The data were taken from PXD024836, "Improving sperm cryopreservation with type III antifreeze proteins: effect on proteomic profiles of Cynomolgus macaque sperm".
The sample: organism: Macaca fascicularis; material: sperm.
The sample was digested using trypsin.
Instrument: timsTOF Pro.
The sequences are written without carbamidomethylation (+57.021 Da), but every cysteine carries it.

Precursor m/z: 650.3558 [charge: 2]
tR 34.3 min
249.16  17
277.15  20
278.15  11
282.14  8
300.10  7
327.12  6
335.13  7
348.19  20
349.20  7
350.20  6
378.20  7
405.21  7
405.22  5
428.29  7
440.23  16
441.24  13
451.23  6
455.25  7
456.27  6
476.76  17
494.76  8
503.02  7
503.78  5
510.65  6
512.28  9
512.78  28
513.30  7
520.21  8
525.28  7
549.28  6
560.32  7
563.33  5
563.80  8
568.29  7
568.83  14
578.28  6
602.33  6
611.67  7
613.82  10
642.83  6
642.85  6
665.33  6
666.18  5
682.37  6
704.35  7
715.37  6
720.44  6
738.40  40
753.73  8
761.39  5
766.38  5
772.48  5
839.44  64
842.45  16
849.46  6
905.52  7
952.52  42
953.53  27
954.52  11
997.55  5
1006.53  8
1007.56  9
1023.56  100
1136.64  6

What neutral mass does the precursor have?
Neutral mass: 1298.697 Da; formula: (m/z − 1.00728) × 2.

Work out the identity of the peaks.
{"440.23": "y4", "568.29": "y5 +Q", "738.40": "y7 +GL", "839.44": "y8 +T", "952.52": "y9 +L", "476.76": "y9²⁺", "1023.56": "y10 +A", "512.28": "y10²⁺", "1136.64": "y11 +I", "568.83": "y11²⁺", "277.15": "b2 +YI", "348.19": "b3 +A", "997.55": "b9", "1006.53": "y10-NH3", "503.78": "y10-NH3²⁺", "560.32": "y11-NH3²⁺", "249.16": "a2"}

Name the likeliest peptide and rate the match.
YIALTGLQHAGR
How sure: confident
Close rivals: none

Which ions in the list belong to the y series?
y4, y5, y7, y8, y9, y10 and y11.

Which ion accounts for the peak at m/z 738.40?
m/z 738.40 corresponds to y7, i.e. the last 7 residues (GLQHAGR), charge 1+.

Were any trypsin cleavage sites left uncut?
Zero.